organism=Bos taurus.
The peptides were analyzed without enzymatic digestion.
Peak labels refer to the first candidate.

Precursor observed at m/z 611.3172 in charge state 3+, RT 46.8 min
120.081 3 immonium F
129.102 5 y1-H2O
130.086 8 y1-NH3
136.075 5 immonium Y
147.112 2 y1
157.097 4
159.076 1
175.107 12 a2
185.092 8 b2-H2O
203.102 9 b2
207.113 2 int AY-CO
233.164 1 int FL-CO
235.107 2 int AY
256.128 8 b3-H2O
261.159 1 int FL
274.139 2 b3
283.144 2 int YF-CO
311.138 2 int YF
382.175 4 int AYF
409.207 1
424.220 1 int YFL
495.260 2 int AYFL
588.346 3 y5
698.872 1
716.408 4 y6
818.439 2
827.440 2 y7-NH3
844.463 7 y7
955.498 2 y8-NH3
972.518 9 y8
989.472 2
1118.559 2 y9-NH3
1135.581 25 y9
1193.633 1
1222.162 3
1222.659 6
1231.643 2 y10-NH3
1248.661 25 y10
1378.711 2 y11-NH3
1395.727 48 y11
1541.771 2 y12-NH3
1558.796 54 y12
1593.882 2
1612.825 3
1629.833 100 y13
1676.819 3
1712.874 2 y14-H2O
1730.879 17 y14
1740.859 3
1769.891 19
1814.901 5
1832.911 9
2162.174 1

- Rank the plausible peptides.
  TTAYFLYQQQGRLDK
Confidence: 99%

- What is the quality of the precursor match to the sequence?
  The error is +1.8 ppm, given a calculated m/z of 611.3161.

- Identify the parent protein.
  Ia antigen-associated invariant chain (CD74, A0A3Q1MEG8), residues 50 to 64 (other genes whose proteins hold it: 1).